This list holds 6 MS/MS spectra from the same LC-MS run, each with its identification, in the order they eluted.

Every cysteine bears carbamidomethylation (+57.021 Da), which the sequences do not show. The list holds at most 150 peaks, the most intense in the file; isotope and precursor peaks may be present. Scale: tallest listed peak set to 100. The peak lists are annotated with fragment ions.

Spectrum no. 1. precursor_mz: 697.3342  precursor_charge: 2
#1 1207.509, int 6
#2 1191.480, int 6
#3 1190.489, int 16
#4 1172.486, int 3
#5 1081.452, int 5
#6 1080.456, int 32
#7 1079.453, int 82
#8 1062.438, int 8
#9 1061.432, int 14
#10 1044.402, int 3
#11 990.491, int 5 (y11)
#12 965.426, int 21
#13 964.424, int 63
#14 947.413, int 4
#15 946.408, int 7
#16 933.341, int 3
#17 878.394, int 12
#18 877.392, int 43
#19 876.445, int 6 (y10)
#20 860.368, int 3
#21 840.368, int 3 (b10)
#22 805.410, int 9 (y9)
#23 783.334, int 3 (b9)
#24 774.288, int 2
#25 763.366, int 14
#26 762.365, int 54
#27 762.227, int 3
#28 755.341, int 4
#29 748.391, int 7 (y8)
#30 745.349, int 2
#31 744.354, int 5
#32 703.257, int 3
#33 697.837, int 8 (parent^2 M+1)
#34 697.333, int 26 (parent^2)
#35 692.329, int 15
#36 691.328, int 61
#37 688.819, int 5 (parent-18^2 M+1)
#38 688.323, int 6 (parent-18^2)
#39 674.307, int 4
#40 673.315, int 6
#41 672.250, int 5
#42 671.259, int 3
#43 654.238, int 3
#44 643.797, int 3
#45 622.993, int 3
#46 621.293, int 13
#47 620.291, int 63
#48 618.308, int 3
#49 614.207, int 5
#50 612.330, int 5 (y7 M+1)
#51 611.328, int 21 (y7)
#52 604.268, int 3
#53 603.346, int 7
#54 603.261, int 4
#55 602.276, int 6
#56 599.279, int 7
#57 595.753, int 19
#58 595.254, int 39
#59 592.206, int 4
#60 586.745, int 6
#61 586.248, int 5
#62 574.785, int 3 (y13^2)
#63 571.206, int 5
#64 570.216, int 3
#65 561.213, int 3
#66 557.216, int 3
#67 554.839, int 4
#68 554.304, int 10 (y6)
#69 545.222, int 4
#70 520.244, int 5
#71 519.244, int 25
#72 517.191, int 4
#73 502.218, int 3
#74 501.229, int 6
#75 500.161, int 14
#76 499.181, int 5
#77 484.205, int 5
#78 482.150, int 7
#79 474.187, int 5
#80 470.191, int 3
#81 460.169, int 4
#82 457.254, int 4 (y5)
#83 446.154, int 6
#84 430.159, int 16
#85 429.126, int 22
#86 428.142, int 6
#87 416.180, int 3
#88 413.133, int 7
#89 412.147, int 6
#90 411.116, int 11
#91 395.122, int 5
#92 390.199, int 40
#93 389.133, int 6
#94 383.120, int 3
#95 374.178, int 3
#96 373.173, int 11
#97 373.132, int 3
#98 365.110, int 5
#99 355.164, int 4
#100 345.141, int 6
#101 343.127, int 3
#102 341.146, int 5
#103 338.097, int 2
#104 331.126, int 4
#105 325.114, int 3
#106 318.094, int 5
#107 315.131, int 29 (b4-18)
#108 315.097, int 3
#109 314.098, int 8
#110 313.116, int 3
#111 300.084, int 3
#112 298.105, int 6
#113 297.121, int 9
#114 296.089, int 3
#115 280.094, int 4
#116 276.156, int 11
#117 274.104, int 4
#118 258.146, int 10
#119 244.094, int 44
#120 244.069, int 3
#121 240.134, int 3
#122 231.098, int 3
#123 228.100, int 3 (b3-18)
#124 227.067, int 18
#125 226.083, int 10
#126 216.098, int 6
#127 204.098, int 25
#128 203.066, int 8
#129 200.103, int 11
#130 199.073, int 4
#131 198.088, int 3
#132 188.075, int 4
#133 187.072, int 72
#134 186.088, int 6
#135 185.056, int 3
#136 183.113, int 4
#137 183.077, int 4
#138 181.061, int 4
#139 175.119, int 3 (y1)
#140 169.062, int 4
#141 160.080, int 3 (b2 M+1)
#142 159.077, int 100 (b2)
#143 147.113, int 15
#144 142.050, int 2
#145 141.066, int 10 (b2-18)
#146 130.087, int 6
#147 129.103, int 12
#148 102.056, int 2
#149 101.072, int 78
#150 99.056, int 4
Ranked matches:
* TGSSANAGHGPPGAGR | 99%
Formula: C55H88N22O21
Error: +3.2 ppm
Share of listed intensity explained: 16%
Source protein: Rho-GAP domain-containing protein (FUG_LOCUS323986, A0A2H3G4T0)
Location: 537-552
Probably co-isolated: DAQDSDAATENEK (2+, m/z 697.29): y1 147.113, b2 187.072, y2 276.156, y3 390.199, b4 430.159, b5 517.191, y4 519.244, y5 620.291, y6 691.328, b7 703.257, y7 762.365, b8 774.288, y8 877.392, y9 964.424, y10 1079.453, y11 1207.509

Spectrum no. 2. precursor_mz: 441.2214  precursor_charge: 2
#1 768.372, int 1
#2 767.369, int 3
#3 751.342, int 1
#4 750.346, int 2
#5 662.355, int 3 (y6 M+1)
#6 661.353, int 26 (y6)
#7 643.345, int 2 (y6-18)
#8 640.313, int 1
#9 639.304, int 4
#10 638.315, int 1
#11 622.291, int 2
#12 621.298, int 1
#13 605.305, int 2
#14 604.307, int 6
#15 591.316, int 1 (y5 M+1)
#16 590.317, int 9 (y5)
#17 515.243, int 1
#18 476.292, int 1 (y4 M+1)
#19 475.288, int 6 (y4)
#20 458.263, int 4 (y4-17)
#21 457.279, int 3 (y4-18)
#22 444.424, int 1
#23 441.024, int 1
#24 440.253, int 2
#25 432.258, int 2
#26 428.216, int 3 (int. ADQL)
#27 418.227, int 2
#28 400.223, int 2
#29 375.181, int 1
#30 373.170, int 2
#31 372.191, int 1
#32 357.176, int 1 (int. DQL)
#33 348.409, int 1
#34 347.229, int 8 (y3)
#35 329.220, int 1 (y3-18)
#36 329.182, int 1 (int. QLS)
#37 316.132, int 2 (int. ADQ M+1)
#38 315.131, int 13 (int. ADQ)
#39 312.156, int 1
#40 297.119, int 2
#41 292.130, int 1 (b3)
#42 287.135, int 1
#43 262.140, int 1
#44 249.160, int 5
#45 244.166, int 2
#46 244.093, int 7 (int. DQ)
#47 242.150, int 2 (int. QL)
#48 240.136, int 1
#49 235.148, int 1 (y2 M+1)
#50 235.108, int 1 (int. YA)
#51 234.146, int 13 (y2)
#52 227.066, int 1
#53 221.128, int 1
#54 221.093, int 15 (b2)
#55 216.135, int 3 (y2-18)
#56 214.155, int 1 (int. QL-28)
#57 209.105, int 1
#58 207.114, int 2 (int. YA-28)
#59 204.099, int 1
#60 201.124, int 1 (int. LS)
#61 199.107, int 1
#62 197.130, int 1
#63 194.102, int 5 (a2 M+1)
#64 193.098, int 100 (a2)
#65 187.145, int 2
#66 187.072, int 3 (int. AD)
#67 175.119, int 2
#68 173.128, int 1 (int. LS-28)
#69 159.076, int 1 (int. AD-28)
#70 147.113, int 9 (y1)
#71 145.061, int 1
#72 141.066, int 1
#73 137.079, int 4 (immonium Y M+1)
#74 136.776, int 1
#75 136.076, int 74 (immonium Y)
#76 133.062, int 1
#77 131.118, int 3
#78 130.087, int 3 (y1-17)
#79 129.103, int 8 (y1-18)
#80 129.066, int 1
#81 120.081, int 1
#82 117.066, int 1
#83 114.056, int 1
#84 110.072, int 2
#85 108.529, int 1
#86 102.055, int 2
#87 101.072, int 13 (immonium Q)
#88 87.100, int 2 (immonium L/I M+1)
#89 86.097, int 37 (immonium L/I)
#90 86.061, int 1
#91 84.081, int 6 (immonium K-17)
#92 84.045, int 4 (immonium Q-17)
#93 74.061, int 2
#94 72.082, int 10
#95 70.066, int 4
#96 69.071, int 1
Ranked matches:
* GYADQLSK | 99%
Formula: C38H60N10O14
Error: -0.9 ppm
Share of listed intensity explained: 80%
Source protein: Nucleoporin Nup54 alpha-helical domain-containing protein (FUG_LOCUS187944, A0A2H3FTC9)
Location: 262-269

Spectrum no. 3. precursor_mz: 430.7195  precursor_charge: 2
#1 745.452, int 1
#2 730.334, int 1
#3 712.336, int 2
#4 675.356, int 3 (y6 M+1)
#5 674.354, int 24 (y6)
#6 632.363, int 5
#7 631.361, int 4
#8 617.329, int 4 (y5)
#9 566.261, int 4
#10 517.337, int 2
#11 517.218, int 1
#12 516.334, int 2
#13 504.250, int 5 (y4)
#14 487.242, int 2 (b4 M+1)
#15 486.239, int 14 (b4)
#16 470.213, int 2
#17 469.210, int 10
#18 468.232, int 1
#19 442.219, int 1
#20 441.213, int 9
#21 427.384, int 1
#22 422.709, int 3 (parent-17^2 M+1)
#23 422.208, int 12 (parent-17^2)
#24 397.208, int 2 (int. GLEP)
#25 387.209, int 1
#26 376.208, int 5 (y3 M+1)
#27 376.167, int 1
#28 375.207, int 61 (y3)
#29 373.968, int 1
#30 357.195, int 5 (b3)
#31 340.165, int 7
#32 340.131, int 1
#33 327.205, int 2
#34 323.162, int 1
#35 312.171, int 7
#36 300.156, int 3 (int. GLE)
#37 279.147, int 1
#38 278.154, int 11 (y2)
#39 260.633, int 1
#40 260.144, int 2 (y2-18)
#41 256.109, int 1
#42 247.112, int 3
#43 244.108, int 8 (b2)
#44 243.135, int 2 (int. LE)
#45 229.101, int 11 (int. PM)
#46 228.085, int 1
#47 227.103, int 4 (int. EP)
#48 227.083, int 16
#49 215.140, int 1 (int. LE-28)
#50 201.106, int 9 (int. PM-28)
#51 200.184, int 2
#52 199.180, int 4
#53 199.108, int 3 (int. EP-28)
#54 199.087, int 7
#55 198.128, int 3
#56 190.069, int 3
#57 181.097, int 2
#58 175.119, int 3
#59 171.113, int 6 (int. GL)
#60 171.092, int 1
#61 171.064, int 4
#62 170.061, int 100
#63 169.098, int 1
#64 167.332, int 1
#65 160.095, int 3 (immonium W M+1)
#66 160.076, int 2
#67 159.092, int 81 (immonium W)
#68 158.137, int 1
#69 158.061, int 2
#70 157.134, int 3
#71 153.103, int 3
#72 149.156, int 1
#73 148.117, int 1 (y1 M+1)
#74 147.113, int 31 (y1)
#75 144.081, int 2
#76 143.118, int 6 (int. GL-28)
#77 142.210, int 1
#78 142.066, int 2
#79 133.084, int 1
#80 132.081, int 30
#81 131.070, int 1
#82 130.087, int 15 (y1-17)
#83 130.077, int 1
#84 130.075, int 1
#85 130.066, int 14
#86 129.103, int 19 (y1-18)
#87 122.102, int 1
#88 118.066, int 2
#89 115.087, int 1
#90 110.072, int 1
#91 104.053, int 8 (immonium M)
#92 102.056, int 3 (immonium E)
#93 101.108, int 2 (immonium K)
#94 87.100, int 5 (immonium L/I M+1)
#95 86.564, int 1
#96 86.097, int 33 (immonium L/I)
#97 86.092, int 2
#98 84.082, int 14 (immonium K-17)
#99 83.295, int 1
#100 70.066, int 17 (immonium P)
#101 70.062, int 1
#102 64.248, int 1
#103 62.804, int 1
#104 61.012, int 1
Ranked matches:
* WGLEPMK | 99%
Formula: C40H61N9O10S
Error: -2.0 ppm
Share of listed intensity explained: 60%
Source protein: biotin synthase (FUG_LOCUS431632, A0A4E9EF55)
Location: 415-421

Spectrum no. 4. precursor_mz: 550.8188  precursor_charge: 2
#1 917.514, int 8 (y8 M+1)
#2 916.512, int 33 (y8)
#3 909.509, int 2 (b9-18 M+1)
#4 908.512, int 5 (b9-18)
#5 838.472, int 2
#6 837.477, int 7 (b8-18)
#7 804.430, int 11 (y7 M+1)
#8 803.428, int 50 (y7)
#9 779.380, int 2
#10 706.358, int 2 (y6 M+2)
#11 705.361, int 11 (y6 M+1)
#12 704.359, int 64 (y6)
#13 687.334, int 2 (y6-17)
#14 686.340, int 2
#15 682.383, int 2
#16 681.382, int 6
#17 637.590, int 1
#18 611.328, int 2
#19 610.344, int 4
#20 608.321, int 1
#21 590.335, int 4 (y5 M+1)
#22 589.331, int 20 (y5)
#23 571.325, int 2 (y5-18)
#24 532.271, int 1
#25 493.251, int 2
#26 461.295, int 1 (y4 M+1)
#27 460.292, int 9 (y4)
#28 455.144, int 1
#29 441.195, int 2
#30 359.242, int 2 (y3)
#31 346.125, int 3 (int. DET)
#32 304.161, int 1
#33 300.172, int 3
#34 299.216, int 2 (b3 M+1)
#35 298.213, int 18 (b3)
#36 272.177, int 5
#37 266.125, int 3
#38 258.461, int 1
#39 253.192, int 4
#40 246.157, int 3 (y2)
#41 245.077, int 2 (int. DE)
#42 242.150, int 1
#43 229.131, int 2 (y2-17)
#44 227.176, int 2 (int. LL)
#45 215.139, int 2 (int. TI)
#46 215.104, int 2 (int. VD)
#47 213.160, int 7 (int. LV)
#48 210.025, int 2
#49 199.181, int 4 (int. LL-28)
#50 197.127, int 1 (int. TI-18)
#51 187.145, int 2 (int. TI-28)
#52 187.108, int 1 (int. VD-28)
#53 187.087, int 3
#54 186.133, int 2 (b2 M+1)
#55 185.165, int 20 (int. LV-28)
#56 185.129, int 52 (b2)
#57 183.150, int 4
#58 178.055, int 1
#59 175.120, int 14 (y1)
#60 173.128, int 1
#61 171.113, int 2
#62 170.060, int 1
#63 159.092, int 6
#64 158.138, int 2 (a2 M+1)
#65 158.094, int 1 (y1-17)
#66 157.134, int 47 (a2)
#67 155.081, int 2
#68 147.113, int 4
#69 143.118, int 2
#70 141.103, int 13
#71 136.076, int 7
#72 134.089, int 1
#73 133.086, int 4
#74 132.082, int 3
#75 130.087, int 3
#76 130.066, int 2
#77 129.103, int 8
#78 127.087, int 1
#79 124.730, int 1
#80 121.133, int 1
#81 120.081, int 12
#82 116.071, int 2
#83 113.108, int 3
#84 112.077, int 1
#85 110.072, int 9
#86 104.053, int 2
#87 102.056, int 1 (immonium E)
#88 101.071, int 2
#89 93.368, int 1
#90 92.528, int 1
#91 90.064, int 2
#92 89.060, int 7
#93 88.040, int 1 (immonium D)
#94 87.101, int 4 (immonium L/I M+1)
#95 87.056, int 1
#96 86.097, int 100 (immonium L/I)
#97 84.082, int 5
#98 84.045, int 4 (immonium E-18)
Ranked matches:
* ALLVDETIAR | 99%
Formula: C48H85N13O16
Error: -0.6 ppm
Share of listed intensity explained: 76%
Source protein: Vacuolar protein sorting-associated protein 28 (FUG_LOCUS431648, A0A2H3FZG3)
Location: 85-94

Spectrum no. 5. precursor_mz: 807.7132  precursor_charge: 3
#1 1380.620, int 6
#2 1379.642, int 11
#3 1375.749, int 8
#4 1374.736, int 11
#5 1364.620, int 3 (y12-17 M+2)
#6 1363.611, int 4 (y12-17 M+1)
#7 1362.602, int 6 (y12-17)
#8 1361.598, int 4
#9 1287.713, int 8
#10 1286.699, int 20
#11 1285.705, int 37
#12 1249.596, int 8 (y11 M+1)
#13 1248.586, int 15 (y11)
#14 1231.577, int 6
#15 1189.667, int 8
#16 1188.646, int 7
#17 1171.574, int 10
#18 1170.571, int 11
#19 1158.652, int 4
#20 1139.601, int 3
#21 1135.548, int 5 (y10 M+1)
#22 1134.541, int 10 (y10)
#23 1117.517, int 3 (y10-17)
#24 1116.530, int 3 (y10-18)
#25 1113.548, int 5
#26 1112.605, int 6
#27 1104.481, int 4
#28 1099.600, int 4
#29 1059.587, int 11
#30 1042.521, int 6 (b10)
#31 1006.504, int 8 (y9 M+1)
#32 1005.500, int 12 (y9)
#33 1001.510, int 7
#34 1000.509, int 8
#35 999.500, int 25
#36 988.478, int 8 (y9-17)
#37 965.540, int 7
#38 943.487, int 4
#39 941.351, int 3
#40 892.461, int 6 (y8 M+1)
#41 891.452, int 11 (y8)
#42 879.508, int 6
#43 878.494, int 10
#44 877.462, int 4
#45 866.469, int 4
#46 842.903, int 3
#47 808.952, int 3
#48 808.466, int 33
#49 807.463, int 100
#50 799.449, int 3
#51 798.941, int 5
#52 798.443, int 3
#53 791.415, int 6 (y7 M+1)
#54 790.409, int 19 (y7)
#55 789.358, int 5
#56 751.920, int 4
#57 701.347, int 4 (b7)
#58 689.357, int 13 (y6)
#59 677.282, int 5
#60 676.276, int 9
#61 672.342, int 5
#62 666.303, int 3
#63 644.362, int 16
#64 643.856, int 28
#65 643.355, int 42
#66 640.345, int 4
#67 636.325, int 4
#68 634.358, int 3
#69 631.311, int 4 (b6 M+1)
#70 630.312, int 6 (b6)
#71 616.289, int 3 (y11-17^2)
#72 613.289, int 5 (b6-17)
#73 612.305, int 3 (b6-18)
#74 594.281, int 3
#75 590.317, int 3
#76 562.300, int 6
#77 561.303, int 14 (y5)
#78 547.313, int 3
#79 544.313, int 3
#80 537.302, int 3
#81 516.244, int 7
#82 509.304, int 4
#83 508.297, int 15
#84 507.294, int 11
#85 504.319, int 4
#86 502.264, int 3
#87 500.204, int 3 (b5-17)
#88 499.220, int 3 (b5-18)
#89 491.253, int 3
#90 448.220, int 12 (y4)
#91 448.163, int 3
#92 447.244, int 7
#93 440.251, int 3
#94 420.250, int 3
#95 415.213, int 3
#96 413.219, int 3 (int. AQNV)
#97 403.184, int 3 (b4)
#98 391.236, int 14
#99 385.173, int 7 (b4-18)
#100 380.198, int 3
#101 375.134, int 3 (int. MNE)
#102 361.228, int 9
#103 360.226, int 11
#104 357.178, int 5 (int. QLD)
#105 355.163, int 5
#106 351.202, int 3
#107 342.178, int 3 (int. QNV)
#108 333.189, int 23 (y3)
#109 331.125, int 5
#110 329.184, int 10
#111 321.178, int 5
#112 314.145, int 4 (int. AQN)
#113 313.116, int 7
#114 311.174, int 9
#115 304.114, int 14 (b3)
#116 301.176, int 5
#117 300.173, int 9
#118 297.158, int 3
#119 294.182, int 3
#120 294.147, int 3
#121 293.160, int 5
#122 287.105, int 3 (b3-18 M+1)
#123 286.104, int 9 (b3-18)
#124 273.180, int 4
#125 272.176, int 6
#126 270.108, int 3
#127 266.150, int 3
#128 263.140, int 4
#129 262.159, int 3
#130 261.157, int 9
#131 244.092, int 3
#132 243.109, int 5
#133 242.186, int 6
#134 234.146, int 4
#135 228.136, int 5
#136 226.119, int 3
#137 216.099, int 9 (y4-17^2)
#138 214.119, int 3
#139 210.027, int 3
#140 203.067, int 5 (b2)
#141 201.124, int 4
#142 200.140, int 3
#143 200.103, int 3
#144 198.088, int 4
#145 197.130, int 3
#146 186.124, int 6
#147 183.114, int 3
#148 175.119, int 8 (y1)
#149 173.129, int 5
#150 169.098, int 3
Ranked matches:
* SDTVNLAQNVMNENTTQLDTGR | 99%
Formula: C96H161N31O40S
Error: -2.5 ppm
Share of listed intensity explained: 27%

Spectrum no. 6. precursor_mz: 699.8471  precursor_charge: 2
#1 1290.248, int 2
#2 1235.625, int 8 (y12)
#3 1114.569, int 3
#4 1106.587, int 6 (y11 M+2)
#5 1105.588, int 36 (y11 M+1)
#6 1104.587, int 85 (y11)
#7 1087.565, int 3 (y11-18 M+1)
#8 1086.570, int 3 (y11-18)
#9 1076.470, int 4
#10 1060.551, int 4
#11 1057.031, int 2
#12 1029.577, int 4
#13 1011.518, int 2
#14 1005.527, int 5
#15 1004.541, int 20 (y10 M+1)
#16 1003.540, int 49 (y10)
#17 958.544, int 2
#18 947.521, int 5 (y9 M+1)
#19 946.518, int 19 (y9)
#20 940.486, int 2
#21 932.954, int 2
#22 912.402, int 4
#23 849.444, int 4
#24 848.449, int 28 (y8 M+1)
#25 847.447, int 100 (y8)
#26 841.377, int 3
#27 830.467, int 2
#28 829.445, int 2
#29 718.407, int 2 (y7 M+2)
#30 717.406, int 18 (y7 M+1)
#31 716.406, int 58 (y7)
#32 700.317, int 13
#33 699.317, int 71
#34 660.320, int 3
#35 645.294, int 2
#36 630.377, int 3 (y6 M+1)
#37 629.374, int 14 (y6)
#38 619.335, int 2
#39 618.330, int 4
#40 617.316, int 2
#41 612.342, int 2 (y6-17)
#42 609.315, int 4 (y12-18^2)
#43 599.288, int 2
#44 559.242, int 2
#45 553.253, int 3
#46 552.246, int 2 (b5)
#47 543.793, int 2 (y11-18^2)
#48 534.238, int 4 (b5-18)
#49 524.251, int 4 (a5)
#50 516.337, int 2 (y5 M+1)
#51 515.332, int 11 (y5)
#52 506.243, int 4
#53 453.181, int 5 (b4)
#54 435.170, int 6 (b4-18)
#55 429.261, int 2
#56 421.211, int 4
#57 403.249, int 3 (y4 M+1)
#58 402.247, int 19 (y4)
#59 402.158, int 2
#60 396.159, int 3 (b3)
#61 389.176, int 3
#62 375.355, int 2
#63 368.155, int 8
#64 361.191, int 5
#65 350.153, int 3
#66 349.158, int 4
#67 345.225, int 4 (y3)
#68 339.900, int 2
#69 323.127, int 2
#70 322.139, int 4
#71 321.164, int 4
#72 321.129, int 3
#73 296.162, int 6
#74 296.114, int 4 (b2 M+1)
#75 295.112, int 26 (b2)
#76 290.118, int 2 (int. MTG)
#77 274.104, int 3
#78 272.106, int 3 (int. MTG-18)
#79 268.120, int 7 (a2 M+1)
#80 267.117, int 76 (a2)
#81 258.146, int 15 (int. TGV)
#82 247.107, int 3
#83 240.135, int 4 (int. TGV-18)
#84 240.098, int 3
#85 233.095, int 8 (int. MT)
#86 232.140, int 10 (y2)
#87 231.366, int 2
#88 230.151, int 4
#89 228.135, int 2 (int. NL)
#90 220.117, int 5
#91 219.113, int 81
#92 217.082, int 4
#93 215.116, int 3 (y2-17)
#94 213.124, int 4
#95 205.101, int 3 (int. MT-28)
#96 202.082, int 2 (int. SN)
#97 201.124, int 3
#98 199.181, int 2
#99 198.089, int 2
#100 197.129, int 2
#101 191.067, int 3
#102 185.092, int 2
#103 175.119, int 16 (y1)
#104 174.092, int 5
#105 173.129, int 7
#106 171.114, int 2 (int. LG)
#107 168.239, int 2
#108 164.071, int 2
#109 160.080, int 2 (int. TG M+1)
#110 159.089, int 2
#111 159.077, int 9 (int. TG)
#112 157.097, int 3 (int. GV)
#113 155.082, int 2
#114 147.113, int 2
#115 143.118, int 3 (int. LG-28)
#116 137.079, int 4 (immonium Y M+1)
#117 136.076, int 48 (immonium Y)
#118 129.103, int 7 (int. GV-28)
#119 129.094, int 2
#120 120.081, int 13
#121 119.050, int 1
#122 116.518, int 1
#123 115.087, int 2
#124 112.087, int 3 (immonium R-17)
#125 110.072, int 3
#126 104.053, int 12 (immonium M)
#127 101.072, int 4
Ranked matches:
* YMTGVMSNLGLGR | 99%
Formula: C59H99N17O18S2
Error: +0.1 ppm
Share of listed intensity explained: 68%
Source protein: Large ribosomal subunit protein uL4m (FUG_LOCUS237197, A0A4U9ELW6)
Location: 223-235

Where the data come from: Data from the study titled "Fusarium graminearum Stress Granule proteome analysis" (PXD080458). Organism: Fusarium graminearum. Sample conditions: extract: stress granule-enriched fraction. Enzyme: trypsin. Source instrument: Q Exactive.